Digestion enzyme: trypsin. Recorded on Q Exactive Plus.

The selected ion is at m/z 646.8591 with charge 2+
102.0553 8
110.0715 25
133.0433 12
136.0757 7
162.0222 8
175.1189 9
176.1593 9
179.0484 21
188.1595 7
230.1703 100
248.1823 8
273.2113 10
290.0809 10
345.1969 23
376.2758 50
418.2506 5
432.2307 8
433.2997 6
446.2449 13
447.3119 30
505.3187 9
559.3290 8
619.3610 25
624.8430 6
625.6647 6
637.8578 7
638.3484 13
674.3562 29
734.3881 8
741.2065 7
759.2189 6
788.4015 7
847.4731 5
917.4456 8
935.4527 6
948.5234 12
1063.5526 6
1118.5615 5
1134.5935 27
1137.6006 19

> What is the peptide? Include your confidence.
{"(+229.16)-DTLDNEK(+229.16)": "99%"}

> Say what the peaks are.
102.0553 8 imm. E
110.0715 25 unknown
133.0433 12 unknown
136.0757 7 unknown
162.0222 8 unknown
175.1189 9 unknown
176.1593 9 unknown
179.0484 21 unknown
188.1595 7 unknown
230.1703 100 intact tag
248.1823 8 unknown
273.2113 10 unknown
290.0809 10 unknown
345.1969 23 b1
376.2758 50 y1
418.2506 5 a2
432.2307 8 unknown
433.2997 6 unknown
446.2449 13 b2
447.3119 30 unknown
505.3187 9 y2
559.3290 8 b3
619.3610 25 y3
624.8430 6 unknown
625.6647 6 unknown
637.8578 7 parent-H2O^2+
638.3484 13 parent-NH3^2+
674.3562 29 b4
734.3881 8 y4
741.2065 7 unknown
759.2189 6 unknown
788.4015 7 b5
847.4731 5 y5
917.4456 8 b6
935.4527 6 unknown
948.5234 12 y6
1063.5526 6 unknown
1118.5615 5 unknown
1134.5935 27 unknown
1137.6006 19 unknown